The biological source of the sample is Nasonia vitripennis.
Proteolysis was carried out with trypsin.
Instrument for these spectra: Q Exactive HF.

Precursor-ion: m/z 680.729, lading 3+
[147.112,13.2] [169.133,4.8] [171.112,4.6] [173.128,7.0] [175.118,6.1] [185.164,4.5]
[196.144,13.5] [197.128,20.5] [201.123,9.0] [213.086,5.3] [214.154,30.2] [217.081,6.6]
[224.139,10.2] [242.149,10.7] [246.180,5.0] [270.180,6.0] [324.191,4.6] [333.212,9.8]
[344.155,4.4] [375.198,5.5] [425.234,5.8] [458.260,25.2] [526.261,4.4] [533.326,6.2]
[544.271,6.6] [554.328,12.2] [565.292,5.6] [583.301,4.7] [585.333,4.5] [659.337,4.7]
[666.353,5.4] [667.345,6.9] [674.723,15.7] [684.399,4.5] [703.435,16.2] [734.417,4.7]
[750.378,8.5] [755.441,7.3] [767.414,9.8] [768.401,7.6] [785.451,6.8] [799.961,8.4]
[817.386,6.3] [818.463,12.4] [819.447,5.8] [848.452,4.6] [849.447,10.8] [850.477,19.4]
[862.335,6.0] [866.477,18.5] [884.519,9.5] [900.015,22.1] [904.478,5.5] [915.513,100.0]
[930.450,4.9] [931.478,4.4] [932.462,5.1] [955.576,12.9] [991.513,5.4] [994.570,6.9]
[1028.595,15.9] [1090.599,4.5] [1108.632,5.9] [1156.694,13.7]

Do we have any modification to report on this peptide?
Negative.

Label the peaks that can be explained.
147.112: y1, 171.112: internal GL, 173.128: internal VT-CO, 201.123: internal VT, 213.086: internal PD, 214.154: a2, 224.139: b2-H2O, 242.149: b2, 246.180: y2, 324.191: b3-NH3, 333.212: y3, 344.155: internal TNQ, 425.234: b4-NH3, 458.260: y9 2+, 533.326: y5, 554.328: b10-H2O 2+, 666.353: b6-H2O, 667.345: b6-NH3, 674.723: p-H2O 3+, 703.435: y7, 734.417: y14-NH3 2+, 767.414: b7-H2O, 799.961: y15 2+, 818.463: y8, 850.477: y16 2+, 866.477: b8-H2O, 900.015: y17 2+, 915.513: y9, 994.570: b9-H2O, 1028.595: y10, 1108.632: b10-NH3, 1156.694: y11

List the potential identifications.
1) QIVTNQTVKIPDGLTVSVK, probability 99%

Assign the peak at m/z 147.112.
Identity of m/z 147.112: y1 - the last residue (K), charge 1+.

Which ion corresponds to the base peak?
m/z: 915.513 | Ion: y9 | Description: the last 9 residues (PDGLTVSVK), charge 1+

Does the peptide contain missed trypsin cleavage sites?
The count is 1, after K9.